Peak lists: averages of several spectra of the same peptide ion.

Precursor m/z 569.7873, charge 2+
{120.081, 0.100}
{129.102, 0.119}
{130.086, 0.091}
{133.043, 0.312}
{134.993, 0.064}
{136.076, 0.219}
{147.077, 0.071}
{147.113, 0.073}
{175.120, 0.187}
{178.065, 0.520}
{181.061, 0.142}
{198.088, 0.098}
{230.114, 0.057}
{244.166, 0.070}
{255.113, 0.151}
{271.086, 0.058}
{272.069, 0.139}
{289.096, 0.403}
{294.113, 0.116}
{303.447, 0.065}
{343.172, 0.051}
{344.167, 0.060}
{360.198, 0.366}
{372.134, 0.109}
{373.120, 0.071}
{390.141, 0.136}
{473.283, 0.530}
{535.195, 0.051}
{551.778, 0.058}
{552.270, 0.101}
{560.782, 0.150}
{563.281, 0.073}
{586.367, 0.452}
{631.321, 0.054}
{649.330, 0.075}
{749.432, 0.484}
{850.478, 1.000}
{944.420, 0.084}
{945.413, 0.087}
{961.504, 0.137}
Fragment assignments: a1 at 133.043 | immonium Y at 136.076 | y1 at 175.120 | int QT at 230.114 | b2-H2O at 271.086 | b2-NH3 at 272.069 | b2 at 289.096 | y3-NH3 at 343.172 | y3 at 360.198 | b3-H2O at 372.134 | b3-NH3 at 373.120 | b3 at 390.141 | y4 at 473.283 | b4-H2O at 535.195 | parent-H2O²⁺ at 560.782 | y5 at 586.367 | y6 at 749.432 | y7 at 850.478 | y8-NH3 at 961.504
ID: C[Carbamidomethyl]QTYILGQR
Confidence in the match: high, 99%
Chemical formula: C48H79N15O15S | Calculated monoisotopic mass: 1137.5601 Da | Matched intensity: 68% | Protein's organism: Escherichia coli | Residues whose order the peaks leave open: C1-Q2, G7-Q8

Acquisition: Source species: Escherichia coli. For these spectra the fragmentation method was HCD.